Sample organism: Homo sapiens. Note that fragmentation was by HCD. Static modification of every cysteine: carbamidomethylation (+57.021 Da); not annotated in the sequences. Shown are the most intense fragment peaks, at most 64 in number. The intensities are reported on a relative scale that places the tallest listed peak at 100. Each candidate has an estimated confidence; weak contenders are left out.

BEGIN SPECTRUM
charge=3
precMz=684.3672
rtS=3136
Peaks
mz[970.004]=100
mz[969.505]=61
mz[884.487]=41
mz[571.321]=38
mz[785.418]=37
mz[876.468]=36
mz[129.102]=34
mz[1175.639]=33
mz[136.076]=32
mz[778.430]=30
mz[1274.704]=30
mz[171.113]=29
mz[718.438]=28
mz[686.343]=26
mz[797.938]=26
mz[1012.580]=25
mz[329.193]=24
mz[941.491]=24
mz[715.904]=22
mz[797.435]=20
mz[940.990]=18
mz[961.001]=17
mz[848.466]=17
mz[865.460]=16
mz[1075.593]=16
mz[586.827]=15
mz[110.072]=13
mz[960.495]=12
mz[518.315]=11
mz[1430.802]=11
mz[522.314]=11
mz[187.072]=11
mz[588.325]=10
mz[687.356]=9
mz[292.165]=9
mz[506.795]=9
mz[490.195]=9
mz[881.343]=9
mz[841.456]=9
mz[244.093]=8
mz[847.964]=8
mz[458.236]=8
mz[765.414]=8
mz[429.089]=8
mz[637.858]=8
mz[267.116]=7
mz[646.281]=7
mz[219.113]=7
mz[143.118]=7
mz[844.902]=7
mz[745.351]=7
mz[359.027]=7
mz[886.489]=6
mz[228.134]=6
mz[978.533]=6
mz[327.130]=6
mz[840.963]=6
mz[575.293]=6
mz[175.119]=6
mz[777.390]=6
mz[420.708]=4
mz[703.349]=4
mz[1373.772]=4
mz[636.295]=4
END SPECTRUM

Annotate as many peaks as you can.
[(884.49, "y8"), (1012.58, "y9"), (506.80, "y9^2+"), (1175.64, "y10"), (588.33, "y10^2+"), (1274.70, "y11"), (637.86, "y11^2+"), (1373.77, "y12"), (1430.80, "y13"), (715.90, "y13^2+"), (797.44, "y14^2+"), (847.96, "y15^2+"), (876.47, "y16^2+"), (940.99, "y17^2+"), (969.51, "y18^2+"), (171.11, "b2"), (458.24, "b5"), (777.39, "b8"), (187.07, "y2-NH3"), (960.50, "y18-H2O^2+"), (961.00, "y18-NH3^2+"), (575.29, "b11-H2O^2+"), (865.46, "b16-NH3^2+"), (143.12, "a2"), (244.09, "internal GEG"), (110.07, "Imm-H"), (136.08, "Imm-Y"), (797.94, "y14^2+ isotope"), (848.47, "y15^2+ isotope"), (941.49, "y17^2+ isotope"), (970.00, "y18^2+ isotope")]

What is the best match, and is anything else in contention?
IGEGTYGVVYKGRHKTTGQ [90%]

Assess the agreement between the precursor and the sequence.
Since the calculated m/z is 684.3605, the error works out to +9.8 ppm.

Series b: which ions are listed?
b2, b5 and b8.

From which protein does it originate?
Cyclin-dependent kinase 1 (CDK1, P06493), residues 10 to 28.